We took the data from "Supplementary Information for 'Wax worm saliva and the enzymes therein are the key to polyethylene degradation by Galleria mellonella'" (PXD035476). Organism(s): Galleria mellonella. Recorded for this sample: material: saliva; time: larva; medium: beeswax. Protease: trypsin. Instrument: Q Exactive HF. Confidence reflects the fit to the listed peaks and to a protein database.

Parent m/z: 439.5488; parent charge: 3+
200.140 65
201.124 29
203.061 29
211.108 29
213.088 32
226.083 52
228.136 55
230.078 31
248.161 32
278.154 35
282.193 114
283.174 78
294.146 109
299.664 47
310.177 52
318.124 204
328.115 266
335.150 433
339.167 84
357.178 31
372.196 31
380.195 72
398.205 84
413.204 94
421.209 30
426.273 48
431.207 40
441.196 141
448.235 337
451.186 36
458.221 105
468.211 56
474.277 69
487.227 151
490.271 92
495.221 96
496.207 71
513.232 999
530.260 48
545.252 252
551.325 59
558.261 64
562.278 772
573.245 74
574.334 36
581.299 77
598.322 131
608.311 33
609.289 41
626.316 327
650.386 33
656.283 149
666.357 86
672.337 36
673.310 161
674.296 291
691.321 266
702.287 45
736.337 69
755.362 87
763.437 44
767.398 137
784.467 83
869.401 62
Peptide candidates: {"(cam)-KPDDIENLC(cam)R": 0.60, "K(cam)PDDIENLC(cam)R": 0.10}
These differ only in where the modification sits.
Peak annotations, taking the likeliest candidate:
m/z 513.23: b4
m/z 562.28: y4
m/z 335.15: y2
m/z 448.24: y3
m/z 626.32: b5
m/z 674.30: y5-NH3
m/z 328.12: PDD internal
m/z 691.32: y5
m/z 545.25: y4-NH3
m/z 318.12: y2-NH3
m/z 673.31: y5-H2O
m/z 441.20: PDDI internal
m/z 598.32: a5
m/z 495.22: b4-H2O
m/z 755.36: b6
m/z 398.21: b3
m/z 339.17: IEN-H2O internal
m/z 283.17: b2
m/z 380.20: b3-H2O
m/z 496.21: b4-NH3
m/z 200.14: NL-CO internal
m/z 869.40: b7
m/z 228.14: NL internal
m/z 609.29: b5-NH3
m/z 431.21: y3-NH3
m/z 608.31: b5-H2O
m/z 213.09: PD internal
m/z 357.18: IEN internal